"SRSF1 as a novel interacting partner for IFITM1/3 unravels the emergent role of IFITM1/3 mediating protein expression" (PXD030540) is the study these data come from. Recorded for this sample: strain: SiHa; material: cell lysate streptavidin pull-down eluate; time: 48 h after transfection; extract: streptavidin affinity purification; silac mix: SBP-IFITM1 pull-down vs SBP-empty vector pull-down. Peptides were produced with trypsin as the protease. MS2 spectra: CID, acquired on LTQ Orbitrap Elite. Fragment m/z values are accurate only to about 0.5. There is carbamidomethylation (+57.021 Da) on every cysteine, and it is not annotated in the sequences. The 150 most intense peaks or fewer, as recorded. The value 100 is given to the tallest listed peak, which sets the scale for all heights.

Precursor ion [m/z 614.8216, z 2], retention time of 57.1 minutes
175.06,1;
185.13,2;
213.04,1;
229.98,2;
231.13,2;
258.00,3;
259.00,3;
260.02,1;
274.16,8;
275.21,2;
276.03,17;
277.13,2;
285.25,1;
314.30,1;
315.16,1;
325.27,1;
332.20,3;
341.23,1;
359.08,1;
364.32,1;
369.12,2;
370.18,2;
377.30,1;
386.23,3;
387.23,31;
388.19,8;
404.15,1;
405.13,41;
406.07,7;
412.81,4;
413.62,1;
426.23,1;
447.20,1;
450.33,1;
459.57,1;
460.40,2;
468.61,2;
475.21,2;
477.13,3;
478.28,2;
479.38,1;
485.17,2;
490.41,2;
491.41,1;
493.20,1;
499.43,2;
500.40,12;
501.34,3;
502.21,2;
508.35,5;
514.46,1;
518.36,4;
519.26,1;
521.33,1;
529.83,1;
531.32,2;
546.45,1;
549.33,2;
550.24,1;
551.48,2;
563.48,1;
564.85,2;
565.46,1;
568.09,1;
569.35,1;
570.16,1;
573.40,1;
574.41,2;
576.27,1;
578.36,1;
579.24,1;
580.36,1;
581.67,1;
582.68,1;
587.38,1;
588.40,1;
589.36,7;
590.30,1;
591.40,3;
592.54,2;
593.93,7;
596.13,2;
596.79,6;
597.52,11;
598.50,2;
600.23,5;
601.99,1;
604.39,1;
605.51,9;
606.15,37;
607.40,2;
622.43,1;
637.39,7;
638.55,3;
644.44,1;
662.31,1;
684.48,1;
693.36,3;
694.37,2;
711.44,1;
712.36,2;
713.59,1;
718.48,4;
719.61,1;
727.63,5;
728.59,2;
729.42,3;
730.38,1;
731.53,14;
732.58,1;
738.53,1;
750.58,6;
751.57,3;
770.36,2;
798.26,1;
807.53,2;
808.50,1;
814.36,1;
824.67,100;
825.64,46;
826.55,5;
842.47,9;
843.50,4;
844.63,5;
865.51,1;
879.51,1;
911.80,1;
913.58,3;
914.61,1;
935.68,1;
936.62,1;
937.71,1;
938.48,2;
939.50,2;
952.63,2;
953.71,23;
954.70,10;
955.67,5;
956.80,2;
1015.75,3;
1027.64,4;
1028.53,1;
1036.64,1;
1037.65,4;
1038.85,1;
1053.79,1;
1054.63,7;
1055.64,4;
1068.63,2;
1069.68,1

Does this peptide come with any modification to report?
Modifications to report: none.

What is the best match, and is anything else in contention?
- LCEVLNLDPR [high]

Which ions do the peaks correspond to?
274.16 = b2, 387.23 = y3, 388.19 = y3 M+1, 500.40 = y4, 501.34 = y4 M+1, 597.52 = b5-H2O or y5-NH3, 606.15 = parent-H2O++, 712.36 = b6-NH3, 727.63 = y6, 728.59 = y6 M+1, 729.42 = b6, 730.38 = b6 M+1, 842.47 = b7, 843.50 = b7 M+1, 1037.65 = b9-NH3, 1038.85 = b9-NH3 M+1, 1054.63 = b9, 1055.64 = b9 M+1

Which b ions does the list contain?
b2, b6, b7 and b9.

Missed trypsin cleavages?
None were missed.

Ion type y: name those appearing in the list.
y3, y4 and y6.

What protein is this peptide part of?
P protein (OCA2, Q04671), residues 456 to 465.